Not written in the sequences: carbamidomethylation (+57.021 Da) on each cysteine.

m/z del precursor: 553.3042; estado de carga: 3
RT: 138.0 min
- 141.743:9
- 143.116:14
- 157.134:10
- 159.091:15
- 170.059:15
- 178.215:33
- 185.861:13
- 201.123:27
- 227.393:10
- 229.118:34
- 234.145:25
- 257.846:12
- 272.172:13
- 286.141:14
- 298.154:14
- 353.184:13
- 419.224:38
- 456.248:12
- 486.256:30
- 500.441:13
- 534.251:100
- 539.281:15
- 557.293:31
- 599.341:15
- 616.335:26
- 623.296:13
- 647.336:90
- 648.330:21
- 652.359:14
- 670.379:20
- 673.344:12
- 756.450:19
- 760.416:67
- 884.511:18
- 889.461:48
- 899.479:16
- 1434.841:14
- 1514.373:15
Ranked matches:
* ISDLGLAVELLDGQSK 99%
Modifications: none
Precursor mass error: -1.6 ppm
Bond coverage: 10 of 15
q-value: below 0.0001
From protein: Rhodopsin kinase GRK1 (GRK1, Q15835)
Residues: 333-348
Protein's organism: Homo sapiens
Precursor neutral mass: 1656.891 Da
Labelled peaks: 234.145 (y2+ +SK) | 419.224 (y4+ +GQ) | 534.251 (y5+ +D) | 647.336 (y6+ +L) | 760.416 (y7+ +L) | 889.461 (y8+ +E) | 201.123 (b2+ +IS) | 486.256 (b5+ +DLG) | 599.341 (b6+ +L) | 670.379 (b7+ +A) | 652.359 (b7-H2O+) | 229.118 (DL internal) | 286.141 (DLG internal)

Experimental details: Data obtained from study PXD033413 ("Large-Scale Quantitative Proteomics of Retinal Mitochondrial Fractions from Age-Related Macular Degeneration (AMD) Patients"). Sample source (organism): Homo sapiens. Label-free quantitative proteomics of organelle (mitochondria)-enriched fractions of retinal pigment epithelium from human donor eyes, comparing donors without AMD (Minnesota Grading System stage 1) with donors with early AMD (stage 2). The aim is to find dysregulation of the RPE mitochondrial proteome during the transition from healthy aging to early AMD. Conditions of this sample: material: retinal pigment epithelium, organelle-enriched fraction; clinical group: early AMD (Minnesota Grading System stage 2). Protein cleavage by trypsin. Instrument | Orbitrap Fusion Lumos.